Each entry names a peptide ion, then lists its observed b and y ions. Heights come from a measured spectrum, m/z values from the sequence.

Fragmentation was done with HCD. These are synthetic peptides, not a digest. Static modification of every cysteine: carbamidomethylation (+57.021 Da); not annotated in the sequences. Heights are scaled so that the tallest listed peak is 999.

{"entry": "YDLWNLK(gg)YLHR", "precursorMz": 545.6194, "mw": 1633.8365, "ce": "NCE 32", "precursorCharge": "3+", "mass_to_charge": [175.119, 279.098, 312.178, 392.182, 415.735, 425.262, 472.277, 529.299, 588.325, 622.338, 678.880, 736.394, 830.463, 943.547, 1057.590], "i": [440, 659, 430, 120, 110, 420, 160, 509, 999, 809, 569, 470, 749, 579, 679], "ion": ["y1", "b2", "y2", "b3", "y5++", "y3", "y6++", "y7++", "y4", "y8++", "y9++", "y10++", "y5", "y6", "y7"]}

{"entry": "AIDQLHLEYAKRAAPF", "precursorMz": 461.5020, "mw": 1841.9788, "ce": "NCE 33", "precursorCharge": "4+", "mass_to_charge": [166.086, 185.128, 263.139, 334.176, 345.208, 380.727, 434.903, 462.259, 472.598, 503.944, 515.284, 526.780, 527.623, 542.277, 553.626, 561.314, 583.322, 591.321, 651.851, 689.409, 708.393, 755.412, 760.446, 772.423, 829.936, 923.510, 1052.552, 1165.636, 1302.695], "i": [250, 220, 999, 40, 50, 60, 120, 210, 80, 40, 30, 100, 60, 60, 529, 140, 350, 170, 899, 240, 470, 40, 230, 60, 300, 220, 290, 220, 20], "ion": ["y1", "b2", "y2", "y3", "y6++", "y7++", "y11+++", "y8++", "y12+++", "b13+++", "y13+++", "y9++", "b14+++", "b9++", "y14+++", "y5", "y10++", "y15+++", "y11++", "y6", "y12++", "b13++", "y7", "y13++", "y14++", "y8", "y9", "y10", "y11"]}

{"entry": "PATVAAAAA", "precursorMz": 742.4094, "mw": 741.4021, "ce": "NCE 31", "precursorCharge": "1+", "mass_to_charge": [169.097, 270.145, 369.213, 440.250, 511.287, 582.325], "i": [457, 999, 850, 988, 903, 617], "ion": ["b2", "b3", "b4", "b5", "b6", "b7"]}

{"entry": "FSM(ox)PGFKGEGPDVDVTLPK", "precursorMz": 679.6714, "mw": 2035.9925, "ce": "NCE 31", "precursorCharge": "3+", "mass_to_charge": [147.113, 235.108, 244.166, 357.250, 382.143, 458.297, 492.274, 557.366, 672.393, 677.864, 751.398, 771.461, 779.909, 828.436, 886.488, 901.953, 945.469, 945.951, 983.541, 1040.562, 1226.626], "i": [70, 110, 859, 100, 140, 80, 90, 100, 130, 80, 60, 90, 70, 999, 60, 40, 40, 60, 60, 100, 120], "ion": ["y1", "b2", "y2", "y3", "b3", "y4", "y9++", "y5", "y6", "y13++", "y14++", "y7", "y15++", "y16++", "y8", "y17++", "y18++", "b18++", "y9", "y10", "y12"]}

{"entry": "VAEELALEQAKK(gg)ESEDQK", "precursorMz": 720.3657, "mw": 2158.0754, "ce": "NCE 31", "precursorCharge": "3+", "mass_to_charge": [147.113, 171.113, 275.171, 300.155, 390.198, 429.198, 519.241, 542.282, 553.278, 588.796, 606.273, 613.319, 652.826, 717.347, 735.316, 773.889, 809.408, 865.950, 930.471, 977.453, 994.992, 1030.511, 1105.548, 1176.585, 1304.644, 1433.687], "i": [60, 589, 350, 180, 110, 130, 60, 40, 70, 80, 170, 40, 130, 360, 110, 609, 999, 679, 509, 250, 889, 769, 130, 130, 70, 70], "ion": ["y1", "b2", "y2", "b3", "y3", "b4", "y4", "b5", "y8++", "y9++", "y5", "b6", "y10++", "y11++", "y6", "y12++", "y13++", "y14++", "y15++", "y7", "y16++", "y17++", "y8", "y9", "y10", "y11"]}

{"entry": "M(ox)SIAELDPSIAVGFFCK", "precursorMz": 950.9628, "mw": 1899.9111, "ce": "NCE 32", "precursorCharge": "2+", "mass_to_charge": [147.113, 235.075, 307.143, 348.159, 419.196, 454.212, 548.238, 563.292, 601.280, 658.302, 661.323, 757.370, 776.349, 828.407, 941.491, 1028.523, 1125.576, 1240.603, 1243.624, 1353.687, 1482.730, 1553.767, 1666.851], "i": [40, 470, 220, 829, 190, 190, 130, 20, 110, 539, 40, 230, 80, 330, 60, 60, 999, 330, 10, 180, 110, 190, 10], "ion": ["y1", "b2", "y2", "b3", "b4", "y3", "b5", "y10++", "y4", "y5", "b6", "y6", "b7", "y7", "y8", "y9", "y10", "y11", "b12", "y12", "y13", "y14", "y15"]}